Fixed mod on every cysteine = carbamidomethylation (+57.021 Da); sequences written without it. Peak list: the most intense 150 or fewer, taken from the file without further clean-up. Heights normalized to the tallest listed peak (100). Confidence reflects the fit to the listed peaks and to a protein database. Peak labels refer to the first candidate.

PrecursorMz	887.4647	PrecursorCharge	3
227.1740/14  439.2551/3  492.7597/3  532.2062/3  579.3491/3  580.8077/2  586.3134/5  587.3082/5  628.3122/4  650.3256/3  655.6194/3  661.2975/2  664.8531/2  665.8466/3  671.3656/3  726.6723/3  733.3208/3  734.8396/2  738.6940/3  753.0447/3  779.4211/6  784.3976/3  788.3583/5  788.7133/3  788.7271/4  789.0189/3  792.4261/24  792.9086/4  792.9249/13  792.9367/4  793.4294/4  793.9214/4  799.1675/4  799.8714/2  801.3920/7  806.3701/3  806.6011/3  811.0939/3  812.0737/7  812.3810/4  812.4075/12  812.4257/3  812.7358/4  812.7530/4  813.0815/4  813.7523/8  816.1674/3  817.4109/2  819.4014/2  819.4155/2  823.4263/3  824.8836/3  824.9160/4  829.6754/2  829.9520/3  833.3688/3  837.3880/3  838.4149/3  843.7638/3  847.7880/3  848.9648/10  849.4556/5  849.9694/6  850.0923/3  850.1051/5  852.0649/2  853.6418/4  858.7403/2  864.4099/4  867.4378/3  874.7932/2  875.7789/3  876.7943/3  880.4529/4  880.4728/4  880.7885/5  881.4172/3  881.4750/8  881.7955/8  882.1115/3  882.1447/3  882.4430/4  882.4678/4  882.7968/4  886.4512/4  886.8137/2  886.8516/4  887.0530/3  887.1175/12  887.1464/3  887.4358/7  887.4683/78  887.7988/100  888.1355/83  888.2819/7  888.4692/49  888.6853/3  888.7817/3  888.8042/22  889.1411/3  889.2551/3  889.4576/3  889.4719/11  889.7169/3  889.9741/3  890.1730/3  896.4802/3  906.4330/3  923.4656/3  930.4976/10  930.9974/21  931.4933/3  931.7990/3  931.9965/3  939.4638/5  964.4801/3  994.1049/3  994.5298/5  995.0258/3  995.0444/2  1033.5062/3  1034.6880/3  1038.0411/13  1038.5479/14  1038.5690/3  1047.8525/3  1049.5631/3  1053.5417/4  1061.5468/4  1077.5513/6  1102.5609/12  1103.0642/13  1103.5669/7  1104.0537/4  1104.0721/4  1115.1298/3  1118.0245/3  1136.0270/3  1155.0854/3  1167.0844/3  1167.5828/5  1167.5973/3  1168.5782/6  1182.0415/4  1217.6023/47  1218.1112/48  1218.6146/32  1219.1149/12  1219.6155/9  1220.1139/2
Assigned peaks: 227.1740 -> b2+, 439.2551 -> b4-H2O+, 586.3134 -> b5+, 792.4261 -> y14++, 792.9249 -> y14++ isotope, 793.4294 -> y14++ 2nd isotope, 801.3920 -> b7+, 812.0737 -> y21+++, 812.4075 -> y21+++ isotope, 812.7358 -> y21+++ 2nd isotope, 817.4109 -> b14++, 848.9648 -> y15++, 881.4750 -> parent-H2O+++, 881.7955 -> parent-NH3+++, 887.4683 -> parent+++, 887.7988 -> parent+++ isotope, 888.1355 -> parent+++ 2nd isotope, 888.4692 -> parent+++ 3rd isotope, 930.4976 -> y16++, 930.9974 -> y16++ isotope, 931.4933 -> y16++ 2nd isotope, 931.9965 -> y16++ 3rd isotope, 964.4801 -> b8+, 994.5298 -> y17++, 995.0258 -> y17++ isotope, 1038.0411 -> y18++, 1038.5479 -> y18++ isotope, 1077.5513 -> b9+, 1102.5609 -> y19++, 1103.0642 -> y19++ isotope, 1103.5669 -> y19++ 2nd isotope, 1104.0721 -> y19++ 3rd isotope, 1167.0844 -> y20++, 1167.5828 -> y20++ isotope, 1217.6023 -> y21++, 1218.1112 -> y21++ isotope, 1218.6146 -> y21++ 2nd isotope, 1219.1149 -> y21++ 3rd isotope
What it could be:
- IITEESQYLPESDKLNLQNAINK | 90%
Mods: none
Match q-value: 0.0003
From protein: Crotonobetainyl-CoA reductase (NEF87_003131, A0ABY6HW85)
Residues: 462-484
Organism: Candidatus Lokiarchaeum
Observed mass: 2659.372 Da

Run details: Organism of origin: Candidatus Lokiarchaeum ossiferum. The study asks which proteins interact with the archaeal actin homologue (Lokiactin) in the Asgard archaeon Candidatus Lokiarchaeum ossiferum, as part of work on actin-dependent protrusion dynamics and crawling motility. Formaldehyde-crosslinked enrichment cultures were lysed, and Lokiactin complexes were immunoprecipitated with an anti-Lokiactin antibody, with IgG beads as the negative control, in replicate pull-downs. Experimental condition: material: formaldehyde-crosslinked cell lysate; treatment: anti-Lokiactin antibody pull-down; extract: immunoprecipitation, on-bead digest. The protease here was trypsin. What were the spectra measured on? timsTOF HT.